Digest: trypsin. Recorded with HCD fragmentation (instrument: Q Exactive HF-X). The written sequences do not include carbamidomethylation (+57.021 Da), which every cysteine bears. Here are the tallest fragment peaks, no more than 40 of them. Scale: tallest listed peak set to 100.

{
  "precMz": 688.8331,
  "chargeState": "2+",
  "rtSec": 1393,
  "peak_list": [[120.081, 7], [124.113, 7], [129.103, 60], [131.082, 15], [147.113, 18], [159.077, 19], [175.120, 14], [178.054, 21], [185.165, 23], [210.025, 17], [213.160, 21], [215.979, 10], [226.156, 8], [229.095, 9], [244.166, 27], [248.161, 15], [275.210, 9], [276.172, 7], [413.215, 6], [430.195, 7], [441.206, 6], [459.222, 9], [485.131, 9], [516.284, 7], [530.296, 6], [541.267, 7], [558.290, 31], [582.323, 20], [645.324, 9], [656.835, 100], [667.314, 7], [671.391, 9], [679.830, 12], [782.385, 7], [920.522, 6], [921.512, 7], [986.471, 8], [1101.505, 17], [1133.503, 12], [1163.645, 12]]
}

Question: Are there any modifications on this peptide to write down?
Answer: Yep: deamidation on N3.

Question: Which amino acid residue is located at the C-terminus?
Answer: K, that is, lysine.

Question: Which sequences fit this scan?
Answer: FKN(deam)GFHEGGSAPK
Reliability: near certain, 99%

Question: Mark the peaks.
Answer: 120.081 Imm-F, 129.103 y1-18, 147.113 y1, 226.156 y2-18, 244.166 y2, 276.172 b2, 516.284 y6, 645.324 y7, 679.830 parent-18(2+), 782.385 y8, 986.471 y10, 1101.505 y11, 1133.503 b11